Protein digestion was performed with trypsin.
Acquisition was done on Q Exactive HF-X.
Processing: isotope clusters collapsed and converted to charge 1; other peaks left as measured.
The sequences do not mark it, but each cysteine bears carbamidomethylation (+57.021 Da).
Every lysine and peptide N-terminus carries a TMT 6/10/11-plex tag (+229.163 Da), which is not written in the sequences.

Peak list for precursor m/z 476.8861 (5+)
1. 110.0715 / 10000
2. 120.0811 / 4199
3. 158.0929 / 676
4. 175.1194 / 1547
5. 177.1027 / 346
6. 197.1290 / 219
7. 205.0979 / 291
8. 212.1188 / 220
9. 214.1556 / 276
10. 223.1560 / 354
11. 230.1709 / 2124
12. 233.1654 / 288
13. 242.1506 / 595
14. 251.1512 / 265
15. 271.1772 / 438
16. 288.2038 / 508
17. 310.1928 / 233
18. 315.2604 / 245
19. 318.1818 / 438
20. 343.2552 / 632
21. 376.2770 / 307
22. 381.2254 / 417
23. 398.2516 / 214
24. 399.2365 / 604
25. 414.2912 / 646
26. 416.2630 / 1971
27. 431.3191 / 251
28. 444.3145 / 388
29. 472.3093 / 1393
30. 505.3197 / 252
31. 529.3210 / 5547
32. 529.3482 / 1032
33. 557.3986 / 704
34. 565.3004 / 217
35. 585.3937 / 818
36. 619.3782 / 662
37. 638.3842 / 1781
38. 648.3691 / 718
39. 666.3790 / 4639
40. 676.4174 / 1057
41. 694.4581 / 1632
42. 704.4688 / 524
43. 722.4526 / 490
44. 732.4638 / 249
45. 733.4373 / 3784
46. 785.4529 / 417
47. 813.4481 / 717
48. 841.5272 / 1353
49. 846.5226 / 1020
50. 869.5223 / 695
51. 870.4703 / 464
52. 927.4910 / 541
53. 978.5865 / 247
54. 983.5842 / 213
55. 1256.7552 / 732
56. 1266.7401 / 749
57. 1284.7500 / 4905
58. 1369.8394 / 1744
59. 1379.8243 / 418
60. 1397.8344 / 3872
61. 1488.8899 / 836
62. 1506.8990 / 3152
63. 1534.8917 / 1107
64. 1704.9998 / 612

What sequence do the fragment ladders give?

Precursor at m/z 476.8861 and 5+, hence neutral mass 2379.394 Da.

y ladder from the C-terminus, baseline water + proton = 19.018:
y1 175.1194: +156.1016 = R
y2 288.2038: +113.0844 = L/I
y3 416.2630: +128.0592 = Q
y4 529.3482: +113.0852 = L/I
y5 676.4174: +147.0692 = F
y6 733.4373: +57.0199 = G
y7 846.5226: +113.0853 = L/I
y8 983.5842: +137.0616 = H
Last y ion to whole peptide (MH+): 1396.82 = residues not identified by this step

b ions in order from the N-terminus, measured from a proton (1.007):
b1 343.2552: +342.2479 = L/I with the terminal +229.16
b2 414.2912: +71.0360 = A
b3 529.3210: +115.0298 = D
b4 666.3790: +137.0580 = H
b5 813.4481: +147.0691 = F
b6 870.4703: +57.0222 = G
b7 927.4910: +57.0207 = G
b8 1284.7500: +357.2590 = K(+229.16)
b9 1397.8344: +113.0844 = L/I
b10 1534.8917: +137.0573 = H
b12 1704.9998: +170.1081 = perhaps A + V, or G + L/I (order unknown)

The matching sequence is LADHFGGKLHLGFIQIR, which has a calculated mass of 2379.394 Da. Telling L from I takes more than these masses.

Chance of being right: 99%
Labelled peaks: 110.0715 is imm. H; 120.0811 is imm. F; 158.0929 is y1-NH3; 175.1194 is y1; 177.1027 is int. FG-CO; 205.0979 is int. FG; 214.1556 is int. IQ-CO; 223.1560 is int. LH-CO; 230.1709 is tag ion; 242.1506 is int. IQ; 251.1512 is int. LH; 271.1772 is y2-NH3; 288.2038 is y2; 315.2604 is a1; 318.1818 is int. LGF; 343.2552 is b1; 398.2516 is y3-H2O; 399.2365 is y3-NH3; 414.2912 is b2; 416.2630 is y3; 472.3093 is int. GGK; 529.3210 is b3; 529.3482 is y4; 585.3937 is int. GGKL; 619.3782 is int. FGGK; 638.3842 is a4; 648.3691 is b4-H2O; 666.3790 is b4; 676.4174 is y5; 733.4373 is y6; 785.4529 is a5; 813.4481 is b5; 846.5226 is y7; 870.4703 is b6; 927.4910 is b7; 983.5842 is y8; 1256.7552 is a8; 1266.7401 is b8-H2O; 1284.7500 is b8; 1369.8394 is a9; 1379.8243 is b9-H2O; 1397.8344 is b9; 1506.8990 is a10; 1534.8917 is b10; 1704.9998 is b12